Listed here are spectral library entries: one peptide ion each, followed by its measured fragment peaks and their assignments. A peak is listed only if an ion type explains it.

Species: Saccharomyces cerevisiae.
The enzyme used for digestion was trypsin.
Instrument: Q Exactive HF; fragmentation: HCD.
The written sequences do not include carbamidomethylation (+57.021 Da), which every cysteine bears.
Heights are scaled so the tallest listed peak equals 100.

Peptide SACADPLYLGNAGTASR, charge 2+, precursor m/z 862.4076
(131.082 9) a2+
(133.043 67) immonium C(cam)
(136.076 25) immonium Y
(159.076 15) b2+
(175.119 22) y1+
(319.107 36) b3+
(333.187 7) y3+
(347.102 78) internal-CAD
(374.208 18) internal-PLY
(390.143 8) b4+
(416.225 17) y4-H2O+
(487.160 9) b5-H2O+
(491.257 15) y5+
(505.172 15) b5+
(562.297 9) y6+
(610.327 11) y12++
(676.342 9) y7+
(715.308 8) b7+
(733.359 65) y8+
(846.444 50) y9+
(878.373 7) b8+
(1009.508 38) y10+
(1122.599 8) y11+
(1219.643 100) y12+
(1334.673 14) y13+
(1405.713 8) y14+
Conf.: confident

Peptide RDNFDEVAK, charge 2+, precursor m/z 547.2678
(120.080 3) immonium F
(129.102 35) y1-H2O+
(130.086 24) y1-NH3+
(143.117 3) internal-VA-CO
(147.113 38) y1+
(171.112 2) internal-VA
(200.139 8) y2-H2O+
(201.122 3) y2-NH3+
(218.150 35) y2+
(245.076 3) internal-DE
(272.132 2) b2+
(316.128 2) b5-NH3++
(317.218 6) y3+
(324.639 4) b5++
(380.156 2) b6-H2O++
(386.176 4) b3+
(389.159 2) b6++
(428.249 2) y4-H2O+
(446.263 6) y4+
(505.252 2) a4+
(533.245 8) b4+
(538.751 5) parent-NH3++
(631.242 4) b5-NH3+
(648.273 44) b5+
(749.323 9) a6+
(760.287 6) b6-NH3+
(777.316 100) b6+
(848.390 17) a7+
(859.351 3) b7-NH3+
(876.384 44) b7+
(919.425 24) a8+
(930.388 3) b8-NH3+
(947.420 29) b8+
Conf.: confident

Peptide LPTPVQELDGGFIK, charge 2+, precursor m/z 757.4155
(120.081 73) immonium F
(129.103 27) y1-H2O+
(130.087 18) y1-NH3+
(147.113 32) y1+
(169.134 23) internal-PV-CO
(171.113 22) internal-PT-CO
(177.103 7) internal-GF-CO
(181.097 6) internal-PT-H2O
(183.149 31) a2+
(197.129 16) internal-PV
(199.108 30) internal-PT
(205.098 21) internal-GF
(211.144 46) b2+
(215.139 7) internal-EL-CO
(243.134 12) internal-EL
(260.198 12) y2+
(286.141 5) internal-LDG
(294.180 8) b3-H2O+
(312.192 26) b3+
(325.188 12) internal-PVQ
(343.164 8) internal-LDGG
(454.231 9) internal-PVQE
(521.309 31) y5+
(593.313 5) y11-NH3++
(601.825 59) y11++
(636.338 18) y6+
(643.346 18) y12-H2O++
(652.350 21) y12++
(682.341 11) internal-PVQELD
(700.877 15) y13++
(749.422 19) y7+
(765.411 5) b7+
(878.468 28) y8+
(988.501 7) y9-H2O+
(989.500 23) y9-NH3+
(1006.522 47) y9+
(1105.590 21) y10+
(1107.568 8) b11+
(1202.644 100) y11+
(1254.643 9) b12+
(1303.694 32) y12+
(1400.735 6) y13+
Conf.: confident

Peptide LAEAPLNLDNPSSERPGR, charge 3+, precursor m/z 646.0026
(102.055 13) immonium E
(157.134 51) a2+
(158.092 10) y1-NH3+
(175.119 100) y1+
(185.129 67) b2+
(272.123 24) internal-AEA
(282.180 13) internal-APL
(314.170 21) b3+
(325.187 15) internal-PLN
(329.189 27) y3+
(343.160 47) internal-NLD
(369.175 11) internal-AEAP
(500.251 39) y9++
(553.297 12) internal-PLNLD
(614.300 16) y11++
(671.330 27) y12++
(727.877 17) y13++
(776.397 66) y14++
(811.917 19) y15++
(867.436 59) y8-H2O+
(868.423 12) y8-NH3+
(876.427 13) y16++
Conf.: confident